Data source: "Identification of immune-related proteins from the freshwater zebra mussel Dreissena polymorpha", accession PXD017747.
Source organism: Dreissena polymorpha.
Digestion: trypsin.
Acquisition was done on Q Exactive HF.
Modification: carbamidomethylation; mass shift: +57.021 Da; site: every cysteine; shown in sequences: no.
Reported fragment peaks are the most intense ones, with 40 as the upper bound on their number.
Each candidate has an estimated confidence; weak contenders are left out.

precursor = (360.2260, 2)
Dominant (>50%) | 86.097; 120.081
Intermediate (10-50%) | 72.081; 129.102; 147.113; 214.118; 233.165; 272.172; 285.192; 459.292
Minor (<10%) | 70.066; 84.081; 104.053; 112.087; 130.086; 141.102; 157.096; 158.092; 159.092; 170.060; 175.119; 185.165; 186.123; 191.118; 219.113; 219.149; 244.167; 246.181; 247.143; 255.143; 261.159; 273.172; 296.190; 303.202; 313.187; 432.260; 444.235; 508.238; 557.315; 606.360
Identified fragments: y1 +K 147.11; y2 +V 246.18; y3 +G 303.20; y5 +VG 459.29; y6 +F 606.36; b2 +LF 261.16; y1-18 129.10; y1-17 130.09; y3-18 285.19; a2 233.17; int. VG 157.10; int. VGG 214.12; int. FV-28 219.15; int. FV 247.14; int. VGGV 313.19; V immonium 72.08; K-17 immonium 84.08; L/I immonium 86.10; F immonium 120.08
Top hit: LFVGGVK
Estimated probability: 95%
Share of listed intensity explained: 84%
Cleavages seen: 5 of 6
Residues the ladder does not order: V3-G4